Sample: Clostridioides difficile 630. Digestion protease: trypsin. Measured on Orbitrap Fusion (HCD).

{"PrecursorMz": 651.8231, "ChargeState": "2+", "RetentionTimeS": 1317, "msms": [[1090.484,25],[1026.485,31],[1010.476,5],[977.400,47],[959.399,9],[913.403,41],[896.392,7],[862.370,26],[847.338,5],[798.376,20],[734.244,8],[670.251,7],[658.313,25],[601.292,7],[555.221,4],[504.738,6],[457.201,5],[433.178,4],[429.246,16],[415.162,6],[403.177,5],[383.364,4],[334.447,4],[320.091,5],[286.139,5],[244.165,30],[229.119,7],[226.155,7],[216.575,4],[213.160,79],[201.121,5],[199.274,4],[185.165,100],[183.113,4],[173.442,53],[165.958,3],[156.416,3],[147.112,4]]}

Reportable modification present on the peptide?
Yes. Mods: oxidation on M6.

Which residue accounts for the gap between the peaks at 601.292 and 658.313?
The distance between the peaks is 57.021, which fits the residue mass of glycine (G), 57.021.

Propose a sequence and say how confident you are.
IVIDGM(ox)GGDNAPK (99%)

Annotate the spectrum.
147.112,y1
185.165,a2
201.121,internal ID-CO
213.160,b2
226.155,y2-H2O
229.119,internal ID
244.165,y2
286.139,internal IDG
320.091,internal DGM(ox)
403.177,y8²⁺
429.246,y4
601.292,y6
658.313,y7
798.376,y9-CH4SO
862.370,y9
913.403,y10-CH4SO
959.399,y10-H2O
977.400,y10
1026.485,y11-CH4SO
1090.484,y11

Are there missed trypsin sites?
Missed cleavages: none.

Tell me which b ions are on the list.
b2.